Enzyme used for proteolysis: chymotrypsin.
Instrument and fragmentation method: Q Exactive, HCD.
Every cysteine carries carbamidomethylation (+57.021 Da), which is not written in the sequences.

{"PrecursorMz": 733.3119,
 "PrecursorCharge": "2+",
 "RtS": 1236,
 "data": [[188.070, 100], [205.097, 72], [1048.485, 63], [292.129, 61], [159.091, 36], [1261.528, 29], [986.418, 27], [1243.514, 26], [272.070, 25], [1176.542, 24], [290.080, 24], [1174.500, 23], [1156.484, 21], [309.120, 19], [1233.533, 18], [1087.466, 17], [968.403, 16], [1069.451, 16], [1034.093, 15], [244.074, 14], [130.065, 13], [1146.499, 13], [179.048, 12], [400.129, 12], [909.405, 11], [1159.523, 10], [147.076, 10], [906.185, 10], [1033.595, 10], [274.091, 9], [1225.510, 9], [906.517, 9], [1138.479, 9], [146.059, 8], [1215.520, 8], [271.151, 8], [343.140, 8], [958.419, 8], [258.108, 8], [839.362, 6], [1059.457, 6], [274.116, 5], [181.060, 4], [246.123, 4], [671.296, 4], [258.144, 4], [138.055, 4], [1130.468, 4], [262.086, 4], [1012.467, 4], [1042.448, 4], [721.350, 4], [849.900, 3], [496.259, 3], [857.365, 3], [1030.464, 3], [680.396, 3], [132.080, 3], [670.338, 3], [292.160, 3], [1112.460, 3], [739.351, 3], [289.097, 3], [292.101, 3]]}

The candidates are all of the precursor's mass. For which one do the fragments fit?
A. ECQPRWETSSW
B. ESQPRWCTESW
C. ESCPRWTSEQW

A (ECQPRWETSSW). Matched b and y ions stand at 11 for A, 4 for B and 2 for C.

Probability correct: 0.99
Peak annotations: 159.091 (imm. W) | 205.097 (y_1) | 262.086 (a_2) | 272.070 (b_2-H2O) | 274.116 (y_2-H2O) | 289.097 (internal CQ) | 290.080 (b_2) | 292.129 (y_2) | 400.129 (b_3-H2O) | 671.296 (b_5) | 839.362 (b_6-H2O) | 857.365 (b_6) | 958.419 (a_7) | 968.403 (b_7-H2O) | 986.418 (b_7) | 1030.464 (y_8-H2O) | 1048.485 (y_8) | 1069.451 (b_8-H2O) | 1087.466 (b_8) | 1146.499 (a_9) | 1156.484 (b_9-H2O) | 1159.523 (y_9-NH3) | 1174.500 (b_9) | 1176.542 (y_9) | 1233.533 (a_10) | 1243.514 (b_10-H2O) | 1261.528 (b_10)